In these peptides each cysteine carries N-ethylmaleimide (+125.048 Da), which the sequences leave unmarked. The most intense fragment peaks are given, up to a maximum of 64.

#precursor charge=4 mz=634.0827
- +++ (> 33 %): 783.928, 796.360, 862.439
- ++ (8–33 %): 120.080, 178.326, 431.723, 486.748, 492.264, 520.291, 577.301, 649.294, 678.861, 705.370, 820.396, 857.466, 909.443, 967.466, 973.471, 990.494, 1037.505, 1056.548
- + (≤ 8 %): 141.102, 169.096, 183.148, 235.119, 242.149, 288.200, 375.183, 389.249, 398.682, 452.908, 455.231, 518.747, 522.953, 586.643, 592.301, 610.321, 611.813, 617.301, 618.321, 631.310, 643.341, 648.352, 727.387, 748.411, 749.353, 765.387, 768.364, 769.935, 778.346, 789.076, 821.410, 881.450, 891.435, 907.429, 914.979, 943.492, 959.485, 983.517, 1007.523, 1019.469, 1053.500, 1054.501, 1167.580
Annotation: y2 +IR at 288.20; y3 +T at 389.25; y4 +M at 520.29; y5 +Q at 648.35; y6 +G at 705.37; y7 +D at 820.40; y8 +F at 967.47; y20+++ at 789.08; b2 +AP at 169.10; b9 at 990.49; b12++ +RPI at 678.86; b12+++ at 452.91; b13++ +P at 727.39; b14++ +L at 783.93; b14+++ at 522.95; b15++ +F at 857.47; b16++ +D at 914.98; b16+++ at 610.32; b17++ +G at 943.49; b18++ +Q at 1007.52; a2 at 141.10; imm(F) at 120.08
Likeliest peptide: APWEAQGHLRPIPLFDGQMTIR
Probability correct: 99%
Other contenders: none close
Molecular formula: C115H177N33O30S
Calculated monoisotopic mass: 2532.3060 Da
Share of listed intensity explained: 35%
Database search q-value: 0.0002

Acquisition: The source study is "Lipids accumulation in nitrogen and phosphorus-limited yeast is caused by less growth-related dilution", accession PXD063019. Species listed for the study: Yarrowia lipolytica and Rhodotorula toruloides. The sample: strain: IFO0880; material: cells; method: label-free data-dependent acquisition, Orbitrap Fusion Lumos. Protein cleavage by trypsin. Spectra were acquired by HCD fragmentation.